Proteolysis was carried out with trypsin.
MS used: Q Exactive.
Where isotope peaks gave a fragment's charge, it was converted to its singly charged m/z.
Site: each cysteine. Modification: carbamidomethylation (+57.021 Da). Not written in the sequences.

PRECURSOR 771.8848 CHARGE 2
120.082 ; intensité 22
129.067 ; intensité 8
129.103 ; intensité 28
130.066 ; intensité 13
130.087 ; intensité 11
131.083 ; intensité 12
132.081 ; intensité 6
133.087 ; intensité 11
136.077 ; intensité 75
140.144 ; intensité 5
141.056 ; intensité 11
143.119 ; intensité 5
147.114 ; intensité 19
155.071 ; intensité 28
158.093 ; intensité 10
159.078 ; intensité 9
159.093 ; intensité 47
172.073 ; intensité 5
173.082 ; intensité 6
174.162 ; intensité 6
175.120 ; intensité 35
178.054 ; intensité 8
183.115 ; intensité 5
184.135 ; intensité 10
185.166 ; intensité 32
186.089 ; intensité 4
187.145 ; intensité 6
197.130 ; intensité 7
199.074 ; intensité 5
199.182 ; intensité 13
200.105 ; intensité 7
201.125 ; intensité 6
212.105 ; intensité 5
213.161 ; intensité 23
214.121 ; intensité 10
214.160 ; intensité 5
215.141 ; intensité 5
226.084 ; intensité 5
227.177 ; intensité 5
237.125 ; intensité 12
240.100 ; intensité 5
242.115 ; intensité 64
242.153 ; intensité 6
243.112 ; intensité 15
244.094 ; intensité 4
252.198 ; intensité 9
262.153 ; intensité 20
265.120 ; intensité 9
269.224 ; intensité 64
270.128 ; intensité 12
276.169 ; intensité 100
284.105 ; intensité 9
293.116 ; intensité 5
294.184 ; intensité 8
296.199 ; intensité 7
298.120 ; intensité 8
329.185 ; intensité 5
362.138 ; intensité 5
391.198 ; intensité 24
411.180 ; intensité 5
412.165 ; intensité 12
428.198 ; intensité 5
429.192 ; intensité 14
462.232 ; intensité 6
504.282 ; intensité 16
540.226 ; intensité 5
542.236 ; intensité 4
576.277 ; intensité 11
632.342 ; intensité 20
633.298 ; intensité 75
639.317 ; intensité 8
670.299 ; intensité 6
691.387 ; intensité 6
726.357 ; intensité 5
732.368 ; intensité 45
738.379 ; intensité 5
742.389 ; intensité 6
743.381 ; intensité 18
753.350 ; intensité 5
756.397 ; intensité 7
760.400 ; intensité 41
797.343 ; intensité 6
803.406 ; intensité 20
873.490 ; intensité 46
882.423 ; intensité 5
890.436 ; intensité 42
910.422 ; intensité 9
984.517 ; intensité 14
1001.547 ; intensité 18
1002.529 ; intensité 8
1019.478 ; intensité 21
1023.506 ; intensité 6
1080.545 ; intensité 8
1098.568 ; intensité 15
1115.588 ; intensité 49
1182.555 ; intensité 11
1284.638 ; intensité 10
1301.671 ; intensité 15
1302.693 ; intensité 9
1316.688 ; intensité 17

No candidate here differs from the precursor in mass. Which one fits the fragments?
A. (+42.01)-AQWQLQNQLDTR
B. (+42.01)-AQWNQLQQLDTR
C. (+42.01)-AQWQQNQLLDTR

B, i.e. (+42.01)-AQWNQLQQLDTR. Ion types: b and y; matched: 9 for A, 14 for B and 8 for C.

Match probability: 0.99
Labelled peaks:
y1-NH3	158.093
imm. W	159.093
y1	175.120
a2	214.121
b2	242.115
y2	276.169
y3	391.198
b3	428.198
int QWN	429.192
y4	504.282
b4	542.236
y5	632.342
b5	670.299
y6-H2O	742.389
y6-NH3	743.381
y6	760.400
y7	873.490
y8-NH3	984.517
y8	1001.547
y9-NH3	1098.568
y9	1115.588
y10-NH3	1284.638
y10	1301.671